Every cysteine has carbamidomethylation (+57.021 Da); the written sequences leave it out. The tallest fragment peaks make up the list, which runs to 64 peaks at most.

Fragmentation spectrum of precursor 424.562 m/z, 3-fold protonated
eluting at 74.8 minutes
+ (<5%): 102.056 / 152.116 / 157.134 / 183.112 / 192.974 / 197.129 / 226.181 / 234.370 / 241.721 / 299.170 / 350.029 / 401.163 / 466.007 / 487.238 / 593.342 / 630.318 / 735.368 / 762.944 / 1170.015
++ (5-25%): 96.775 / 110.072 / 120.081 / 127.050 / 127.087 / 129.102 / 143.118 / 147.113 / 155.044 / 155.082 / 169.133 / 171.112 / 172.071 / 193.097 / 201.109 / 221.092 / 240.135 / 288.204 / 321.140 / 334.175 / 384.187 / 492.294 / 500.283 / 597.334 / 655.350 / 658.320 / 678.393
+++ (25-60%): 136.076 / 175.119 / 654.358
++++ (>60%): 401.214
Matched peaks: 175.12 y1 +R, 401.21 y3 +PE, 201.11 y3^2, 500.28 y4 +V, 597.33 y5 +P, 299.17 y5^2, 654.36 y6 +G, 172.07 b2 +GN, 384.19 y3-NH3, 155.04 b2-NH3, 658.32 b7-NH3, 127.09 internal GP-CO, 143.12 internal IG-CO, 155.08 internal GP, 169.13 internal PV-CO, 171.11 internal IG, 193.10 internal GY-CO, 197.13 internal PV, 221.09 internal GY, 334.18 internal IGY, 102.06 imm. E, 136.08 imm. Y
Peptide call: GNIGYIGPVPER (secure)
Modified residues: none
Elemental formula: C57H90N16O17
Monoisotopic mass: 1270.6670 Da
Share of listed intensity explained: 67%
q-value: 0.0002
Source protein: Xaa-Pro dipeptidase (pepQ, Q8X8I1)
Location: 124-135

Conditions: Species in the dataset: Escherichia coli and Bacillus subtilis subsp. subtilis 6051-HGW. Benchmark for protein-based stable isotope probing: Escherichia coli and Bacillus subtilis pure cultures were grown to saturation labeling with glucose in which 0 to 10% was replaced by single-carbon labeled 13C2 glucose (eight levels, triplicate cultures). Proteomes were measured to test algorithms estimating 13C content of peptides. Experimental condition: strain: K12; material: cells; medium: M9 minimal medium with glucose; treatment: glucose-2-13C labeling; dose: 0% 13C2 glucose (natural abundance). The sample was digested using trypsin. Acquisition: HCD on Q Exactive Plus.